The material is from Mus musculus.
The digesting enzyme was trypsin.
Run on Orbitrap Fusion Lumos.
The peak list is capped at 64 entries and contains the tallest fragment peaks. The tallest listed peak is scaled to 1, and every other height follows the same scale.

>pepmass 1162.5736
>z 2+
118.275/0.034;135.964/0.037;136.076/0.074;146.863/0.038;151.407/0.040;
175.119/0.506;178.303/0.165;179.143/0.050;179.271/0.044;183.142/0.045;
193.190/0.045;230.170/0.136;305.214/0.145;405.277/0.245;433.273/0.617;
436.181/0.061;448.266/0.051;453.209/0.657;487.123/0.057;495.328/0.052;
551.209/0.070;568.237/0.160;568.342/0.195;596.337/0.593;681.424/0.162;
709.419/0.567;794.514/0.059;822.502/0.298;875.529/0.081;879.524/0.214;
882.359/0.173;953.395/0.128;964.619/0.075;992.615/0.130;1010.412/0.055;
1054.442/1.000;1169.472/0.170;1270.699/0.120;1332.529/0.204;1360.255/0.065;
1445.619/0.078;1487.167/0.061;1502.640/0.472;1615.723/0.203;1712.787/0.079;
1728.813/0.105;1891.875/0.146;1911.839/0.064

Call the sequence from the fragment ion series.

From precursor m/z 1162.5736 and charge 2+, the neutral mass comes to 2323.133 Da.

In the y series, reading runs from the C-terminus and begins at water plus a proton (19.018):
y1 175.119: +156.101 = R
y3 453.209: +278.090 = maybe D + Y, or F + M, or M + M(+15.99); order not shown
y4 568.237: +115.028 = D
y? 882.359: +314.122 = maybe Q + W; order not shown
y? 953.395: +71.036 = A
y? 1054.442: +101.047 = T
y? 1169.472: +115.030 = D
y? 1332.529: +163.057 = Y
y? 1445.619: +113.090 = L/I
y? 1502.640: +57.021 = G
y? 1615.723: +113.083 = L/I
y? 1728.813: +113.090 = L/I
y? 1891.875: +163.062 = Y
Subtract the last y ion from the whole peptide (MH+): 432.26 = Q with the terminal +304.21

b ladder, starting at 1.007 for a proton, read from the N-terminus:
b1 433.273: +432.266 = Q with the terminal +304.21
b2 596.337: +163.064 = Y
b3 709.419: +113.082 = L/I
b4 822.502: +113.083 = L/I
b5 879.524: +57.022 = G
b6 992.615: +113.091 = L/I
b8 1270.699: +278.084 = maybe D + Y, or M + M(+15.99); order not shown

So far the sequence reads [TMTpro]-QYLLGLYDTA{314.122}D{278.090}R, with masses in place of the unread parts. Read L as L or I.

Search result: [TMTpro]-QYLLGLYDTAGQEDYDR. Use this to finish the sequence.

Gap 314.122 -> GQE (314.123)
Gap 278.090 -> YD (278.090)
Total: 2323.129 Da calculated, 2323.133 Da from the precursor.

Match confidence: 99%
Annotation:
immonium Y 136.08
y1 175.12
tag ion 305.21
a1 405.28
b1 433.27
y3-NH3 436.18
y3 453.21
y4-NH3 551.21
y4 568.24
a2 568.34
b2 596.34
a3 681.42
b3 709.42
a4 794.51
b4 822.50
b5 879.52
y7 882.36
y8 953.40
a6 964.62
b6 992.62
y9 1054.44
y10 1169.47
b8 1270.70
y11 1332.53
y12 1445.62
y13 1502.64
y14 1615.72
y15 1728.81
y16 1891.88